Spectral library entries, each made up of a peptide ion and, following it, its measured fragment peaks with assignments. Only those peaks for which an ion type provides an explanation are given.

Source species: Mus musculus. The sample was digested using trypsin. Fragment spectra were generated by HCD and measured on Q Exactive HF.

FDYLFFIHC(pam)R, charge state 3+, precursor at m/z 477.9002
m=110.072;h=0.05 (imm. H)
m=120.081;h=1.00 (imm. F)
m=136.076;h=0.26 (imm. Y)
m=175.119;h=0.07 (y1)
m=233.165;h=0.06 (int(LF-CO))
m=235.107;h=0.06 (a2)
m=243.615;h=0.04 (y3++)
m=249.159;h=0.10 (int(YL-CO))
m=251.102;h=0.17 (int(DY-CO))
m=251.149;h=0.02 (int(IH))
m=261.158;h=0.03 (int(LF))
m=263.102;h=0.04 (b2)
m=267.149;h=0.04 (int(FF-CO))
m=277.154;h=0.04 (int(YL))
m=279.097;h=0.09 (int(DY))
m=295.142;h=0.03 (int(FF))
m=300.157;h=0.02 (y4++)
m=312.113;h=0.02 (int(HC(pam)))
m=332.138;h=0.02 (y2-NH3)
m=349.165;h=0.06 (y2)
m=373.693;h=0.01 (y5++)
m=392.181;h=0.03 (int(DYL))
m=398.219;h=0.02 (int(FIH))
m=447.225;h=0.02 (y6++)
m=469.200;h=0.05 (y3-NH3)
m=486.223;h=0.13 (y3)
m=599.308;h=0.11 (y4)
m=746.375;h=0.12 (y5)
m=876.419;h=0.01 (y6-NH3)
m=893.444;h=0.13 (y6)
m=1006.524;h=0.02 (y7)
How sure: 90%

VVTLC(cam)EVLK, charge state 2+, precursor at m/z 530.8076
m=102.055;h=0.03 (imm. E)
m=129.102;h=0.17 (y1-H2O)
m=130.086;h=0.09 (y1-NH3)
m=133.043;h=0.11 (imm. C(cam))
m=147.113;h=0.17 (y1)
m=171.149;h=1.00 (a2)
m=173.128;h=0.33 (int(VT-CO))
m=183.113;h=0.04 (int(VT-H2O))
m=187.144;h=0.21 (int(TL-CO))
m=197.128;h=0.03 (int(TL-H2O))
m=199.144;h=0.26 (b2)
m=201.123;h=0.18 (int(VT))
m=215.139;h=0.09 (int(TL))
m=229.118;h=0.06 (int(EV))
m=242.186;h=0.02 (y2-H2O)
m=260.196;h=0.08 (y2)
m=262.087;h=0.03 (int(C(cam)E-CO))
m=274.121;h=0.04 (int(LC(cam)))
m=282.181;h=0.04 (b3-H2O)
m=290.080;h=0.20 (int(C(cam)E))
m=300.192;h=0.04 (b3)
m=359.265;h=0.08 (y3)
m=375.169;h=0.05 (int(TLC(cam)))
m=389.149;h=0.16 (int(C(cam)EV))
m=403.164;h=0.06 (int(LC(cam)E))
m=474.237;h=0.02 (int(VTLC(cam)))
m=488.310;h=0.05 (y4)
m=502.231;h=0.05 (int(LC(cam)EV))
m=504.212;h=0.13 (int(TLC(cam)E))
m=648.339;h=0.17 (y5)
m=761.423;h=0.07 (y6)
m=862.472;h=0.42 (y7)
m=961.541;h=0.04 (y8)
How sure: 99%